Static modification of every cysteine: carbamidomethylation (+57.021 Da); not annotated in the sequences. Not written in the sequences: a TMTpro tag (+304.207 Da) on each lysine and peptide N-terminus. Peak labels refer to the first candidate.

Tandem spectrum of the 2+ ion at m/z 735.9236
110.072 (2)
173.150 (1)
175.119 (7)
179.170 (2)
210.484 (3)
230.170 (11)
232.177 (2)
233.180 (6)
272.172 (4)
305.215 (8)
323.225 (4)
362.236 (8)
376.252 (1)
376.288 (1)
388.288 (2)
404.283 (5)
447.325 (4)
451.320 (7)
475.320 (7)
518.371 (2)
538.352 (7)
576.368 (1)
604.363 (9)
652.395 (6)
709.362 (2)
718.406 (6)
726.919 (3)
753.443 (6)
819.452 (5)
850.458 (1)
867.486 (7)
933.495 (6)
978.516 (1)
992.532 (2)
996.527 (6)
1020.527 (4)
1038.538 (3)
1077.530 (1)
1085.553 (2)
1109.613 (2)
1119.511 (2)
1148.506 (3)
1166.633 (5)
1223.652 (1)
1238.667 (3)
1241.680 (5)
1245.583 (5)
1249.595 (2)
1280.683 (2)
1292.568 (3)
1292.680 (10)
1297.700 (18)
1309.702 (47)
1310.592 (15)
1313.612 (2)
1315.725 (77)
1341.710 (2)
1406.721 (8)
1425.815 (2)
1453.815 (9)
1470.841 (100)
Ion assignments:
- y1, 451.320
- y2, 538.352
- y3, 652.395
- y4, 753.443
- y5, 867.486
- y6, 996.527
- y7, 1109.613
- b1, 362.236
- b2, 475.320
- b3, 604.363
- b4, 718.406
- b5, 819.452
- b6, 933.495
- b7, 1020.527
- y5-NH3, 850.458
- y6-H2O, 978.516
- a2, 447.325
- a3, 576.368
- a7, 992.532
- parent-H2O^2+, 726.919
- parent, 1470.841
- whole tag, 305.215
Peptide call: GIENTNSK
Estimated probability: 99%
PTMs: only the fixed ones
Molecular formula: C50[13C]14H109N13[15N]4O21
Precursor mass error: -0.6 ppm
Matched intensity: 42%
Bond coverage: 7 of 7
From protein: EMILIN-2 (EMILIN2, A0A9F2R3Z5)
Protein positions: 594-601
Species: Python bivittatus
Observed mass: 1469.833 Da
Residues the ladder does not order: none

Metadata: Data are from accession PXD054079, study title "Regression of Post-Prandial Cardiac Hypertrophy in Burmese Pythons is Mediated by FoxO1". Organism of origin: Python bivittatus. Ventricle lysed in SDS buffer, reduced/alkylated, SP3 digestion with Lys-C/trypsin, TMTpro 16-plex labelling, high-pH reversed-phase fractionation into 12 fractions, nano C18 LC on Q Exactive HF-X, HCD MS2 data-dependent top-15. Sample conditions: material: heart ventricle tissue; mixed: pooled feeding timepoints (TMT multiplex). Proteolysis: trypsin. Acquired on Q Exactive HF-X. Fragment m/z values are singly charged equivalents where a charge could be assigned, and as recorded otherwise.